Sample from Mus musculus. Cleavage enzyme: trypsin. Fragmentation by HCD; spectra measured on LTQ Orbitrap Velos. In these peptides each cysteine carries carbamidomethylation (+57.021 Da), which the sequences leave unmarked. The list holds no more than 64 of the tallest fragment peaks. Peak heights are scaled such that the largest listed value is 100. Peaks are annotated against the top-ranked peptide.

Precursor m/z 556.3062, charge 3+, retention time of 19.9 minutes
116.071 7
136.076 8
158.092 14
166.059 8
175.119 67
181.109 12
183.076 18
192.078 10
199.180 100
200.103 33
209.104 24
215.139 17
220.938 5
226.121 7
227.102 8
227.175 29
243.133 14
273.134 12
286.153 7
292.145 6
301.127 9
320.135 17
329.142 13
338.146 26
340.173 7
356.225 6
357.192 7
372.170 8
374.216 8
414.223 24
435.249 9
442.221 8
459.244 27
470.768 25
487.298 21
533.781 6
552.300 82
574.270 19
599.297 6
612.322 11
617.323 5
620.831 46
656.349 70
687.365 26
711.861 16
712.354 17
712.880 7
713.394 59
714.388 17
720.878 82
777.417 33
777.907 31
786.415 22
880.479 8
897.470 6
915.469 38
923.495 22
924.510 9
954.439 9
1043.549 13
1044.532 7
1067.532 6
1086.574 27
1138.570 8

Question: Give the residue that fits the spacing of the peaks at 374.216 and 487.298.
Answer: The gap equals 113.082 and corresponds to leucine or isoleucine (L/I), which has a residue mass of 113.084.

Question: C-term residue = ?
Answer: R, arginine.

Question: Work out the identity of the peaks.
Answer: Y immonium = 136.08; y1-NH3 = 158.09; y1 = 175.12; AH-CO internal = 181.11; a2 = 199.18; AQ internal = 200.10; AH internal = 209.10; LE-CO internal = 215.14; PE internal = 227.10; b2 = 227.18; LE internal = 243.13; y2-NH3 = 286.15; EAH-H2O internal = 320.14; EAH internal = 338.15; y3-NH3 = 357.19; y3 = 374.22; y7(2+) = 435.25; y8(2+) = 470.77; y4 = 487.30; y9(2+) = 552.30; y10-NH3(2+) = 612.32; y10(2+) = 620.83; y11(2+) = 656.35; y12-H2O(2+) = 711.86; y12-NH3(2+) = 712.35; y6 = 713.39; y12(2+) = 720.88; y13(2+) = 777.42; y8-NH3 = 923.50; y9-NH3 = 1086.57

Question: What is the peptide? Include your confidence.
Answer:
1. LLEAHYARPEIAQR [99%]

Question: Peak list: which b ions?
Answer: b2.